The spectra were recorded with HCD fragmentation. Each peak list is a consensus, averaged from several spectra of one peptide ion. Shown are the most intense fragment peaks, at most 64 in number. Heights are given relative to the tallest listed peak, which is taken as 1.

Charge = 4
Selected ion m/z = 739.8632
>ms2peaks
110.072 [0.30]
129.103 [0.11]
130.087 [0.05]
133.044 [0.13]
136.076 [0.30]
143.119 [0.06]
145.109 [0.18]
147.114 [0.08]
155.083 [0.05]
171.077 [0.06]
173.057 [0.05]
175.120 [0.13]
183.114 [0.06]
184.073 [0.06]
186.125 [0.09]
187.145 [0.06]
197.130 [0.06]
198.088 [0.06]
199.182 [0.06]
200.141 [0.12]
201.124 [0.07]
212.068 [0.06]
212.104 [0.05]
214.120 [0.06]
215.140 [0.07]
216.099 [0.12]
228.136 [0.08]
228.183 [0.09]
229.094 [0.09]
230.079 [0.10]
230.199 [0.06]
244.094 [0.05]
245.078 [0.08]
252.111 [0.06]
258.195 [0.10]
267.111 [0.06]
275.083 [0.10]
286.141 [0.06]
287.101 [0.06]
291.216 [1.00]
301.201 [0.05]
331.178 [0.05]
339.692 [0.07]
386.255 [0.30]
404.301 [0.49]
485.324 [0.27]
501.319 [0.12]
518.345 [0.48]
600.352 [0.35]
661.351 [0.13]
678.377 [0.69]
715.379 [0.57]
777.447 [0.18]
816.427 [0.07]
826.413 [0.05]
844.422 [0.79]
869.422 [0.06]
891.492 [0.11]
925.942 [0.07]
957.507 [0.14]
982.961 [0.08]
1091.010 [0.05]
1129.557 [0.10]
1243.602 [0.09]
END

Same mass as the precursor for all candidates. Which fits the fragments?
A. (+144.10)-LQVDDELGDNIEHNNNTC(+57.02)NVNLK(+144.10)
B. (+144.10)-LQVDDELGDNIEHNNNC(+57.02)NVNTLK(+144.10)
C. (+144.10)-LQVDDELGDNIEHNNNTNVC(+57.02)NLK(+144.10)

Final answer: C, (+144.10)-LQVDDELGDNIEHNNNTNVC(+57.02)NLK(+144.10).

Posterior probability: 99%
Annotation:
* 291.216 = y1
* 404.301 = y2
* 518.345 = y3
* 678.377 = y4
* 339.692 = y4 2+
* 777.447 = y5
* 891.492 = y6
* 258.195 = b1
* 386.255 = b2
* 485.324 = b3
* 600.352 = b4
* 715.379 = b5
* 844.422 = b6
* 957.507 = b7
* 1129.557 = b9
* 1243.602 = b10
* 925.942 = b15 2+
* 982.961 = b16 2+
* 501.319 = y3-NH3
* 661.351 = y4-NH3
* 331.178 = y4-NH3 2+
* 826.413 = b6-H2O
* 230.199 = a1
* 816.427 = a6
* 173.057 = internal GD
* 186.125 = internal NV-CO
* 198.088 = internal NT-H2O
* 200.141 = internal QV-CO
* 214.120 = internal NV
* 216.099 = internal NT
* 228.136 = internal QV
* 229.094 = internal NN
* 230.079 = internal DN
* 245.078 = internal DE
* 252.111 = internal HN
* 267.111 = internal EH
* 275.083 = internal C(+57.02)N
* 286.141 = internal LGD
* 287.101 = internal GDN
* 110.072 = H immonium
* 133.044 = C(cam) immonium
* 145.109 = tag ion